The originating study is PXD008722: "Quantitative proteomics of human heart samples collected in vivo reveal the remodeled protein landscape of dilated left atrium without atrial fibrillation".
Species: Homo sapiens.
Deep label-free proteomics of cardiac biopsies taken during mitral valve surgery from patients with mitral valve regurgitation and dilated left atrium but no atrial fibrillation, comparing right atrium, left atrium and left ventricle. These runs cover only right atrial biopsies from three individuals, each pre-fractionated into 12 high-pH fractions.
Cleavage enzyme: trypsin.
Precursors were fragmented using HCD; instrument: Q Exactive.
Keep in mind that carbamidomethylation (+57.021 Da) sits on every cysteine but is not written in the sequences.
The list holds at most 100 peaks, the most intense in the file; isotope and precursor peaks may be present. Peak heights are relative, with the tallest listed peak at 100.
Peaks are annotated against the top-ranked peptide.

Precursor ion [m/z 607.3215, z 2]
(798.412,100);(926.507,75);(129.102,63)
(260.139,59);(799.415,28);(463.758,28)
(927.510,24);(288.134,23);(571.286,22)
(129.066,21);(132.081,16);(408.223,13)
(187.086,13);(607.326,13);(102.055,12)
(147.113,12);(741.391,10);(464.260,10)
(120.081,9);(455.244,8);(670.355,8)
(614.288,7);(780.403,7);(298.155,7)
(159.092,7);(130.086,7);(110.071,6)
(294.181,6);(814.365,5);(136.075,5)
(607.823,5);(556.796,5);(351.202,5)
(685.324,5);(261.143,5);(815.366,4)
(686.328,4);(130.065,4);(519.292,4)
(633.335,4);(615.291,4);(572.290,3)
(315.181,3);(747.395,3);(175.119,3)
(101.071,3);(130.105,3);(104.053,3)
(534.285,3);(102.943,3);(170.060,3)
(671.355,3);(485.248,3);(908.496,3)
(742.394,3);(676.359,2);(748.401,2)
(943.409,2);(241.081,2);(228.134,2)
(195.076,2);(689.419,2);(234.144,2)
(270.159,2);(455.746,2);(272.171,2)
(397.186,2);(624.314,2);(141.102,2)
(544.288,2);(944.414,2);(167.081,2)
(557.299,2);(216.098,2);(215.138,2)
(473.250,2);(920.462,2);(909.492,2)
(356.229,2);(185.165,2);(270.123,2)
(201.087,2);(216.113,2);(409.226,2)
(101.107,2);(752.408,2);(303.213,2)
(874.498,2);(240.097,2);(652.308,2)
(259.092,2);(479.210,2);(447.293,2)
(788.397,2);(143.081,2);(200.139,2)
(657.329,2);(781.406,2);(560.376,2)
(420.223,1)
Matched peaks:
147.11 → y1
294.18 → y2
351.20 → y3
408.22 → y4
571.29 → y5
670.36 → y6
741.39 → y7
798.41 → y8
926.51 → y9
463.76 → y9(2+)
556.80 → y10(2+)
288.13 → b2
473.25 → b4
544.29 → b5
920.46 → b9
129.10 → y1-H2O
130.09 → y1-NH3
270.12 → b2-H2O
455.24 → b4-H2O
260.14 → a2
101.07 → int(GA-CO)
129.07 → int(GA)
228.13 → int(GAV)
315.18 → int(WK)
356.23 → int(KGAV)
101.11 → imm K
120.08 → imm F
136.08 → imm Y
159.09 → imm W
130.11 → y1-H2O 13C
261.14 → a2 13C
409.23 → y4 13C
464.26 → y9(2+) 13C
557.30 → y10(2+) 13C
572.29 → y5 13C
671.36 → y6 13C
742.39 → y7 13C
799.42 → y8 13C
927.51 → y9 13C
Proposed sequence: TWKGAVYGGFK (0.99)
Modified residues: none
Calculated monoisotopic mass: 1212.6291 Da
Explained intensity: 74%
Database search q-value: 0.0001
Species: Homo sapiens
Observed mass: 1212.628 Da
Probably mixed in: RQAEEAEEQANTNLSK [z=3] - y2 234.14, b4 485.25, b5 614.29, y6 676.36, b6 685.32, y7 747.40, b7 814.37, b8 943.41